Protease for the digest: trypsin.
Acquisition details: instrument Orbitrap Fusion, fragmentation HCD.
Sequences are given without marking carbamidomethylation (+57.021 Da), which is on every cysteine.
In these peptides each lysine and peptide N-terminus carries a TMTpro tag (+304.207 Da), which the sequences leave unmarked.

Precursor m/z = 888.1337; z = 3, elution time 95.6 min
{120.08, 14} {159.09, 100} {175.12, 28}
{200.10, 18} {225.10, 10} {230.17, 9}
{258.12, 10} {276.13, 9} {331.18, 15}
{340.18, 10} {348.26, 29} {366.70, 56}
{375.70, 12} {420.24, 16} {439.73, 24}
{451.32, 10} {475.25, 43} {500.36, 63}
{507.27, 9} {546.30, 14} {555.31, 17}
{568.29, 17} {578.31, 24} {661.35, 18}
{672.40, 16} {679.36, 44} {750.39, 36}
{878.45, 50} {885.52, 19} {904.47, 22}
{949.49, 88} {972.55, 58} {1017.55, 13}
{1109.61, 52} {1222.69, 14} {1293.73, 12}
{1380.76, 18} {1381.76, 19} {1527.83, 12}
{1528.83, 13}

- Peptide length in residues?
  Its length is 22 residues.

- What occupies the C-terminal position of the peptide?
  That is arginine (R).

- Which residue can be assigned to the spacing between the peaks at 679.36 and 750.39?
  A residue mass of 71.04, that of alanine (A), matches the observed gap of 71.03.

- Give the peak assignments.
  y1 +R = 175.12, y4 +LLV = 500.36, y6 +GD = 672.40, y8 +NV = 885.52, y9 +S = 972.55, y10 +H = 1109.61, y10^2+ = 555.31, y11 +I = 1222.69, y12 +A = 1293.73, y13 +S = 1380.76, y14 +F = 1527.83, b1 +D = 420.24, b2 +S = 507.27, b3 +A = 578.31, b4 +T = 679.36, b5 +A = 750.39, b6 +Q = 878.45, b7 +A = 949.49, y10-18^2+ = 546.30, b4-18 = 661.35, int AQ = 200.10, int HS = 225.10, int AW = 258.12, immonium F = 120.08, immonium W = 159.09, y13 isotope = 1381.76, y14 isotope = 1528.83

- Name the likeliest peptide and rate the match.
  DSATAQAWFSAIHSNVGDLLVR
ID confidence: near certain, 99%
Other contenders: none